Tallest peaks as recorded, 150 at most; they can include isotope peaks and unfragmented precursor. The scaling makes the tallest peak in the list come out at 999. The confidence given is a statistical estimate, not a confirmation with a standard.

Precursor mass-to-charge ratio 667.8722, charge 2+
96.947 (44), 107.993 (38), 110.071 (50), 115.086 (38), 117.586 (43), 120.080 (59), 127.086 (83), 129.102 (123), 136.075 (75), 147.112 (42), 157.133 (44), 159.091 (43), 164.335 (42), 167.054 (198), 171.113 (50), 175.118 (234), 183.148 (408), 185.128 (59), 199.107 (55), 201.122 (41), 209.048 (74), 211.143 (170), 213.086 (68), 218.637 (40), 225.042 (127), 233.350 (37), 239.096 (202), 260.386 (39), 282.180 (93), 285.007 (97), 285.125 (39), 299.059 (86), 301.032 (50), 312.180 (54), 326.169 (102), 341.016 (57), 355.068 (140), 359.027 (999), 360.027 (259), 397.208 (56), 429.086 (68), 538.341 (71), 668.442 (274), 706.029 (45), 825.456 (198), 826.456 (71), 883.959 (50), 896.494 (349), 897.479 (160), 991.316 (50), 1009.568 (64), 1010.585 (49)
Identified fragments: y1 +R (175.118), y2 +H (312.180), y4 +LL (538.341), y7 +TAD (825.456), y8 +A (896.494), y9 +I (1009.568), b3 +IDP (326.169), a2 (201.122), internal PIA (282.180), internal DPIA (397.208), Imm-H (110.071), y7 isotope (826.456)
Candidates:
1. IDPIATADLLHR - 0.98
Modified residues: none
Formula: C59H99N17O18
Calculated mass: 1333.7354 Da
Mass error: -4.2 ppm
Source protein: Uncharacterized protein (NITMOv2_1432, A0A0K2GAE9)
Organism: Nitrospira moscoviensis
Precursor neutral mass: 1333.730 Da
Residues whose order the peaks leave open: I1-P3, T6-D8

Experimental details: The material is from Nitrospira moscoviensis. Digestion: trypsin. Data acquired on Q Exactive.